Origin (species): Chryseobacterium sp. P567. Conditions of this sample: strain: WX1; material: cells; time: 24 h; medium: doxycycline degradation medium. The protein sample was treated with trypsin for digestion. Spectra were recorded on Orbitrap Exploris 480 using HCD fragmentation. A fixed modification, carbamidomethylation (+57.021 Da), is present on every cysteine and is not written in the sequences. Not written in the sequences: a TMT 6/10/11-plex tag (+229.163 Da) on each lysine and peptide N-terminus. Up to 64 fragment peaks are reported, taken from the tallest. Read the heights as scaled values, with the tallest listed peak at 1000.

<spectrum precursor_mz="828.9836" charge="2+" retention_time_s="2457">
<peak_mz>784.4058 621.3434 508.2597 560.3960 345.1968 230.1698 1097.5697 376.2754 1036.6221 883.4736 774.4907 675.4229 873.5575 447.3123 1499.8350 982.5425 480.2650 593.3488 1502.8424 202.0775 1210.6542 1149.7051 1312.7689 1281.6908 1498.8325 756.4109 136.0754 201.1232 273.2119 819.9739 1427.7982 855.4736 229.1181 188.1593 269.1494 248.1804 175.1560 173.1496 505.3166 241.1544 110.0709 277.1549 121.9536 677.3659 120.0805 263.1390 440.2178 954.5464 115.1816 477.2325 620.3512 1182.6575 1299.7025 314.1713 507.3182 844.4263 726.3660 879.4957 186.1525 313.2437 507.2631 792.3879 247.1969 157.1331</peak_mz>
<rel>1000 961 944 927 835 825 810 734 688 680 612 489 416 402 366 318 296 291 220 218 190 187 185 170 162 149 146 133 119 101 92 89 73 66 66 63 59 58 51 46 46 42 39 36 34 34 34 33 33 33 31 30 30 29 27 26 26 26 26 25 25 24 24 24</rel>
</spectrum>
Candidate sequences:
1. DYIYVVDLAK (prob. 0.99)
Intensity explained: 85%
Cleavages seen: 9 of 9
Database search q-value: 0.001
Source protein: UDP-glucose 4-epimerase (galE, A0A411DM85)
Location: 231-240
Order not fixed by the main ion series: none
Peak annotations: imm(Y) (136.0754), internal DL-CO (201.1232), internal DL (229.1181), cleaved tag (230.1698), internal YV (263.1390), internal YI (277.1549), internal VVD (314.1713), b1 (345.1968), y1 (376.2754), internal YIY (440.2178), y2 (447.3123), internal YVVD (477.2325), a2 (480.2650), b2 (508.2597), y3 (560.3960), a3 (593.3488), b3 (621.3434), y4 (675.4229), a4 (756.4109), y5 (774.4907), b4 (784.4058), p-H2O++ (819.9739), y6 (873.5575), b5 (883.4736), a6 (954.5464), b6 (982.5425), y7 (1036.6221), b7 (1097.5697), y8 (1149.7051), a8 (1182.6575), b8 (1210.6542), b9 (1281.6908), y9 (1312.7689)